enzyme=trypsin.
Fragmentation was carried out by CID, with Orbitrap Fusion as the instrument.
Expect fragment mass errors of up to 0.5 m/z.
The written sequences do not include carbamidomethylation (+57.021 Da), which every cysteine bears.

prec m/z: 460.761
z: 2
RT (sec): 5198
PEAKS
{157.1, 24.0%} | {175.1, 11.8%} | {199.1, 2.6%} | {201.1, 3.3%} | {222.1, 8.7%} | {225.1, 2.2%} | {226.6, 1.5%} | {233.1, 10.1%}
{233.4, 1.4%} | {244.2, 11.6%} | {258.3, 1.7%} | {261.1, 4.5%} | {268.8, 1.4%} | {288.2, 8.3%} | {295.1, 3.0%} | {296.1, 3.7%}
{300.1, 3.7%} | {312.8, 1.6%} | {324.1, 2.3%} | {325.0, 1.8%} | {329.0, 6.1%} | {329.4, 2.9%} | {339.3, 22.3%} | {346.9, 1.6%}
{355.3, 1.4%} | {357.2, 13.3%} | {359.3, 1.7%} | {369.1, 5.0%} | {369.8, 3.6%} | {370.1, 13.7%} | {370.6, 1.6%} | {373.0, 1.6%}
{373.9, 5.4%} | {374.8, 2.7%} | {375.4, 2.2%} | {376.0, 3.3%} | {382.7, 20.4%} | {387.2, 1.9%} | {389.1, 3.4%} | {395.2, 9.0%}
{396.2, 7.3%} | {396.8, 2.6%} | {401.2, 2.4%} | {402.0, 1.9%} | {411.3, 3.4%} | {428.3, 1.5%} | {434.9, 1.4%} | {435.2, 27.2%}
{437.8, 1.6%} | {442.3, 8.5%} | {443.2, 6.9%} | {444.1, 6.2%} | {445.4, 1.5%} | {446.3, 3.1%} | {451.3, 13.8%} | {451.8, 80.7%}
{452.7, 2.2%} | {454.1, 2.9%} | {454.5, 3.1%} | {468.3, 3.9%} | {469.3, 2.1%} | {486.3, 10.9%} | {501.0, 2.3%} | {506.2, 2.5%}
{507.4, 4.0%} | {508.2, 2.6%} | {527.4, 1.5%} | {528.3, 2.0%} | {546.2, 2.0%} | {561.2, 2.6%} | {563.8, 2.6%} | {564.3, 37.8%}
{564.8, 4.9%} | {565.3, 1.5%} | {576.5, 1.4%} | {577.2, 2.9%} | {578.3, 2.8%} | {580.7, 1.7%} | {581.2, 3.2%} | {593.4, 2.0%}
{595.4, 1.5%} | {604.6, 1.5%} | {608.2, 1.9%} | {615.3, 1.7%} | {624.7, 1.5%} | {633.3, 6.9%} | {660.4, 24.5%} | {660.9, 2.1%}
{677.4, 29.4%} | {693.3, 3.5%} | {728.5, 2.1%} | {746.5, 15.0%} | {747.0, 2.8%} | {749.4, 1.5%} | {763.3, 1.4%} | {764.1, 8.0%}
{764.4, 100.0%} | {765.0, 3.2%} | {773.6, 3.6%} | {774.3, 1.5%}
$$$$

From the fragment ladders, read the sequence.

With a charge of 2+, the precursor at m/z 460.761 amounts to 919.507 Da as a neutral molecule.

y series, read from the C-terminus, starting from water plus a proton (19.018):
y1 175.1: +156.1 = R
y2 288.2: +113.1 = L/I
y3 435.2: +147.0 = F
y4 564.3: +129.1 = E
y5 677.4: +113.1 = L/I
y6 764.4: +87.0 = S
Delta mass, final y ion to intact peptide (MH+): 156.1 = a gap that could be R, or G + V

b ladder (N-terminus first), start = proton (1.007):
b(n) 157.1: +156.1 = a gap that could be R, or G + V
b(n) 244.2: +87.1 = S
b(n) 357.2: +113.0 = L/I
b(n) 486.3: +129.1 = E
b(n) 633.3: +147.0 = F
b(n) 746.5: +113.2 = L/I
Taking water and the last b ion from MH+ leaves 156.0 = R

Reading, N- to C-terminus: {156.1}SLEFLR (unresolved stretches are given as masses). Read L as L or I.

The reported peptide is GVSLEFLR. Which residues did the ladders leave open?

GV weighs 156.090, for the gap of 156.1.
Peptide mass: 919.513 Da (calculated).

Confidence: confident, 99%
Interpreted peaks: 157.1 = b2 | 175.1 = y1 | 244.2 = b3 | 288.2 = y2 | 339.3 = y5^2 or b4-18 | 357.2 = b4 | 382.7 = y6^2 | 435.2 = y3 | 451.8 = parent-18^2 | 468.3 = b5-18 | 486.3 = b5 | 564.3 = y4 | 633.3 = b6 | 660.4 = y5-17 | 677.4 = y5 | 728.5 = b7-18 | 746.5 = b7 | 764.4 = y6